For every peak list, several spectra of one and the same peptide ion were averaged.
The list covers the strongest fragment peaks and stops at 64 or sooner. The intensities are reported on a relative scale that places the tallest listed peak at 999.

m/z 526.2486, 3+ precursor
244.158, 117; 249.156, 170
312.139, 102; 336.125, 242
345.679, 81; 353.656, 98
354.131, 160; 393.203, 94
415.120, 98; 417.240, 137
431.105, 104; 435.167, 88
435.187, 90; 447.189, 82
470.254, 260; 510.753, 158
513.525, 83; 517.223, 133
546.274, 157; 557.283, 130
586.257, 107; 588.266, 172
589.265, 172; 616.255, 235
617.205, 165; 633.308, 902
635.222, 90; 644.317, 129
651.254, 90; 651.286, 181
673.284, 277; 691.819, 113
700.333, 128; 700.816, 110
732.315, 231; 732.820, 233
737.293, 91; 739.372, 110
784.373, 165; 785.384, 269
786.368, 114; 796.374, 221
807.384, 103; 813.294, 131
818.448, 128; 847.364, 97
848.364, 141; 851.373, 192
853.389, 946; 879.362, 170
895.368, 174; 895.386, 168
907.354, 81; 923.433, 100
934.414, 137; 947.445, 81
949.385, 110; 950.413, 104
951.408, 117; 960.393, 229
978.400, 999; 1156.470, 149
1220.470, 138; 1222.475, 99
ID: IYESHVGM[Oxidation]SSPEPK 90%
PTMs: oxidation on M8
Theoretical neutral mass: 1575.7239 Da
Share of listed intensity explained: 16%
Backbone bonds with an ion: 9 of 13
Residues the ladder does not order: Y2-E3, S4-H5, P11-E12, P13-K14
Interpreted peaks: 244.158: y2+, 470.254: y4+, 557.283: y5+, 644.317: y6+, 848.364: y8+, 947.445: y9+, 586.257: y11++, 732.315: y13++, 786.368: b7+, 784.373: y8-CH4SO+, 249.156: a2+, 732.820: y13++ isotope

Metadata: Taxonomy: Zea mays. Fragmentation = CID.